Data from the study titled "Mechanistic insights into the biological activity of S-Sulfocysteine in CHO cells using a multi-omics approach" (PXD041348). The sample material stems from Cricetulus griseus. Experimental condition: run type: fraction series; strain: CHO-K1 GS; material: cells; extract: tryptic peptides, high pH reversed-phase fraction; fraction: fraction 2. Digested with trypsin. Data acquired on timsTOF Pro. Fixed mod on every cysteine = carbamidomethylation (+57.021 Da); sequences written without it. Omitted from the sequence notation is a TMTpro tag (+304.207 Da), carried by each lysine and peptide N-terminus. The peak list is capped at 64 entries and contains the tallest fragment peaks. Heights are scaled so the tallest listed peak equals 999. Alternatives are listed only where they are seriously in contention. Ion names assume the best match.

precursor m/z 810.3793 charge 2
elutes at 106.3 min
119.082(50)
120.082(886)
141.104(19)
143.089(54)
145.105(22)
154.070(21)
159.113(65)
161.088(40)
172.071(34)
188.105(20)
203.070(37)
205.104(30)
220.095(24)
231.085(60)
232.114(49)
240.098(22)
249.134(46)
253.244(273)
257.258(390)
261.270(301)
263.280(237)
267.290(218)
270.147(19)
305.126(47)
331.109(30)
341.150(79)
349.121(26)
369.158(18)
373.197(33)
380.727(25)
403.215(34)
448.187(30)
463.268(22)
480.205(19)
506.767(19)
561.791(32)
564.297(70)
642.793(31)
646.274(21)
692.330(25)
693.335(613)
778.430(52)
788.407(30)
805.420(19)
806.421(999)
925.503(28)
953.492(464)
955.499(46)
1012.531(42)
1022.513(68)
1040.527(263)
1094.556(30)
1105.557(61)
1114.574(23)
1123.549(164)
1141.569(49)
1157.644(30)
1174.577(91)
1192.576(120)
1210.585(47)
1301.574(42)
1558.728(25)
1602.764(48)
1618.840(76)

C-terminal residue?
N (asparagine).

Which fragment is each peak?
120.08 → imm(F)
203.07 → y2-NH3
220.10 → y2
331.11 → internal-STC-H2O
349.12 → internal-STC
448.19 → internal-STCV
564.30 → b3
693.34 → b4
778.43 → a5
788.41 → b5-H2O
806.42 → b5
925.50 → a6
953.49 → b6
1012.53 → a7
1022.51 → b7-H2O
1040.53 → b7
1123.55 → b8-H2O
1141.57 → b8

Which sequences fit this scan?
{"GSDELFSTCVSN": "very high"}

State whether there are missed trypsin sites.
Missed sites: 0.

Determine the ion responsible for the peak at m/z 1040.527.
At m/z 1040.527 the ion is b7, which denotes the first 7 residues (GSDELFS), charge 1+.